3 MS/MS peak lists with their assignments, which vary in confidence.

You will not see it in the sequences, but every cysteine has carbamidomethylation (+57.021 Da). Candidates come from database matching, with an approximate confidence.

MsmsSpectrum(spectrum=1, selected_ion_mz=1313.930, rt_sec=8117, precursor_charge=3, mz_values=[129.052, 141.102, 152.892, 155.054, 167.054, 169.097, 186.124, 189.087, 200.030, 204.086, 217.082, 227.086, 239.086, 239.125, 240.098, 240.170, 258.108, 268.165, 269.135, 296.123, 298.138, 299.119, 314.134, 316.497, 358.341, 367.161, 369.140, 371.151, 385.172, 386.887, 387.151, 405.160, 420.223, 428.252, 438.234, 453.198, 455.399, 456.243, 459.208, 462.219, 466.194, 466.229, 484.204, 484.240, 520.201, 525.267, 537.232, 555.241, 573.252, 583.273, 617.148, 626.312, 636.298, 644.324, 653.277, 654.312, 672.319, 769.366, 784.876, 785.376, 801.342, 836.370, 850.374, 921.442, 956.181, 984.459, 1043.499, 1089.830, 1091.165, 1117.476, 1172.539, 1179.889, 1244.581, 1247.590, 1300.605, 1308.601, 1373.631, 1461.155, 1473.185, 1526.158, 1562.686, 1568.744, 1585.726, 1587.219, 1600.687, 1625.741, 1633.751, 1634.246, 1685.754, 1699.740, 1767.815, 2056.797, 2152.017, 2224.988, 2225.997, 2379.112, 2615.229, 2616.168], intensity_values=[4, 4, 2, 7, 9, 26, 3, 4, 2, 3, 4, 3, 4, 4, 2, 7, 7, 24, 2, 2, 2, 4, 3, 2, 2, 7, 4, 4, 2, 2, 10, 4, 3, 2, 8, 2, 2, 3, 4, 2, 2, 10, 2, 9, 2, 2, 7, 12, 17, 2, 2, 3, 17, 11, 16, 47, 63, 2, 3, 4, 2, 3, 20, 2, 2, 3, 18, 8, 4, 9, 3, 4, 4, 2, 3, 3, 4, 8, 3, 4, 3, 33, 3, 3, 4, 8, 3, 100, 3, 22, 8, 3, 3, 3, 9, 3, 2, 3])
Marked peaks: y4 = 462.22; y9 = 1043.50; y10 +E = 1172.54; y14 = 1568.74; y14²⁺ = 784.88; y23 = 2615.23; y28²⁺ = 1585.73; y29²⁺ +P = 1634.25; y32²⁺ +PAV = 1767.82; b2 +ST = 189.09; b4 +SE = 405.16; b6 +PA = 573.25; b7 +V = 672.32; b8 +P = 769.37; y29-NH3²⁺ = 1625.74; b3-H2O = 258.11; b4-H2O = 387.15; b5-H2O = 484.20; b6-H2O = 555.24; b7-H2O = 654.31; a7 = 644.32; internal PA-CO = 141.10; internal PA = 169.10; internal SE = 217.08; internal PAV = 268.17; internal SEP-H2O = 296.12; internal EPA = 298.14; internal SEP = 314.13; internal SEPA = 385.17; internal PPEE = 453.20; internal PEEQV = 583.27; internal PPEEAE = 653.28; y14²⁺ 13C = 785.38
Sequences that fit:
1. STSEPAVPPEEAEPHTEPEEQVPVEAEPQNIEDEAK isolated at M+1	0.90

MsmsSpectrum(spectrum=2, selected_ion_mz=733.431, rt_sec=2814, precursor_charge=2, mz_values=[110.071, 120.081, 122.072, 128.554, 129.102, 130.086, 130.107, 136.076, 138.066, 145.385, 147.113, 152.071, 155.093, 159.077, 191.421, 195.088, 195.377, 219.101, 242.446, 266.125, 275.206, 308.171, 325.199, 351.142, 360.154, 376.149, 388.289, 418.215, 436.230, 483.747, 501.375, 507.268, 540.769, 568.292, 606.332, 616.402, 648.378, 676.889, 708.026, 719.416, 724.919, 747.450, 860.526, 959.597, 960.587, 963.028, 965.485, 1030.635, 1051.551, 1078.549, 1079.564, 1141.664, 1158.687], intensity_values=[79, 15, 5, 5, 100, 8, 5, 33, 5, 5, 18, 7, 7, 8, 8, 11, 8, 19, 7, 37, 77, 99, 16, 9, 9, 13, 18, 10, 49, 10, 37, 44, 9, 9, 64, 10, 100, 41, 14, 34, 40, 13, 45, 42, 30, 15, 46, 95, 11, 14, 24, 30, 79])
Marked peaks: y1 +K = 147.11; y2 +K = 275.21; y3 +I = 388.29; y4 +L = 501.38; y5 +D = 616.40; y6 +M = 747.45; y7 +L = 860.53; y8 +V = 959.60; y9 +A = 1030.64; y10 +Q = 1158.69; y11²⁺ +H = 648.38; y12²⁺ +G = 676.89; b3 +IGH = 308.17; b4 +Q = 436.23; b5 +A = 507.27; b6 +V = 606.33; b7 +L = 719.42; b9 +MD = 965.49; y1-H2O = 129.10; y1-NH3 = 130.09; y10-NH3 = 1141.66; b4-H2O = 418.22; parent-NH3²⁺ = 724.92; internal GH = 195.09; internal HQ = 266.13; Imm-H = 110.07; y1-H2O 13C = 130.11
Sequences that fit:
1. IGHQAVLMDLIKK	0.99

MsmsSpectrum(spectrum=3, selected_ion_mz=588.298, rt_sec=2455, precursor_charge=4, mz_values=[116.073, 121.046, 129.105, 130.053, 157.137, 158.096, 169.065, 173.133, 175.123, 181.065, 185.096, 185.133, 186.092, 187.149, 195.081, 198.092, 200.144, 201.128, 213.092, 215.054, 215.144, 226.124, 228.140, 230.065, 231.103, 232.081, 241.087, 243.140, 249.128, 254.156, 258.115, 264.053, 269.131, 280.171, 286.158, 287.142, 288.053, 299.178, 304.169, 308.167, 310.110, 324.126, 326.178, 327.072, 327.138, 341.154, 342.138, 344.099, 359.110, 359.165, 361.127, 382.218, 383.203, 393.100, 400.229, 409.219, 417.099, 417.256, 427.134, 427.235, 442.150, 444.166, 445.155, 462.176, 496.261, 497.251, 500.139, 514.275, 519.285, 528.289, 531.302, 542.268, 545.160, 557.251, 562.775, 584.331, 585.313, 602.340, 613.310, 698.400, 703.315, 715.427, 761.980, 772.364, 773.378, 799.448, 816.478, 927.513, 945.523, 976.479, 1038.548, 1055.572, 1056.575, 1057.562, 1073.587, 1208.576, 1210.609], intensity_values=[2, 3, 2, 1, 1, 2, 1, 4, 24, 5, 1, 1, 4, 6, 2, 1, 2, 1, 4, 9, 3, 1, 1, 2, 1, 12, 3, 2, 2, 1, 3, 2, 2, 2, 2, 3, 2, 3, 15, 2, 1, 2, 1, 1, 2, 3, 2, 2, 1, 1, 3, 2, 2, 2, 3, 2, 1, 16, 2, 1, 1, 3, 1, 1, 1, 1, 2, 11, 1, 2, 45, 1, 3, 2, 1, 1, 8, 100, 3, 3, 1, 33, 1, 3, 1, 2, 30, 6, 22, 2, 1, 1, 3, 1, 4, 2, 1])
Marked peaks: no ion series assigned
Sequences that fit: unidentified

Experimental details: Species: Homo sapiens. The protease used was trypsin. The experiment used HCD for fragmentation.